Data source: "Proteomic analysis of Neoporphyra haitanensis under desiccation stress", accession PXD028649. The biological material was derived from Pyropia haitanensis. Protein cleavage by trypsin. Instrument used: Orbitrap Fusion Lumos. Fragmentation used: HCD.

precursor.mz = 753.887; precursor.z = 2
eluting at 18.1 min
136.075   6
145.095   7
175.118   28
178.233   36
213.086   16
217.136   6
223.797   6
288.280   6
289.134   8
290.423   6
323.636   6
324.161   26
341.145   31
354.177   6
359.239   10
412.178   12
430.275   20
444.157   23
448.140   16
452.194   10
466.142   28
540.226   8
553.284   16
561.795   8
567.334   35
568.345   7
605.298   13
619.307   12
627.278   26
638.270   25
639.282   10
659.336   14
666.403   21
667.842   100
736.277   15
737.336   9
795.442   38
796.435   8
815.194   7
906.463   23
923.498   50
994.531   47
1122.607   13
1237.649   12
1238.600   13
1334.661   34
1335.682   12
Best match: ATPDQAQEVHAALR (secure)
Modifications: none
Elemental formula: C63H103N21O22
Labelled peaks: 175.118 -> y1, 359.239 -> y3, 430.275 -> y4, 567.334 -> y5, 666.403 -> y6, 795.442 -> y7, 923.498 -> y8, 994.531 -> y9, 1122.607 -> y10, 561.795 -> y10++, 619.307 -> y11++, 1334.661 -> y12, 667.842 -> y12++, 906.463 -> y8-NH3, 553.284 -> y10-NH3++, 659.336 -> y12-NH3++, 145.095 -> a2, 213.086 -> internal PD, 341.145 -> internal PDQ, 412.178 -> internal PDQA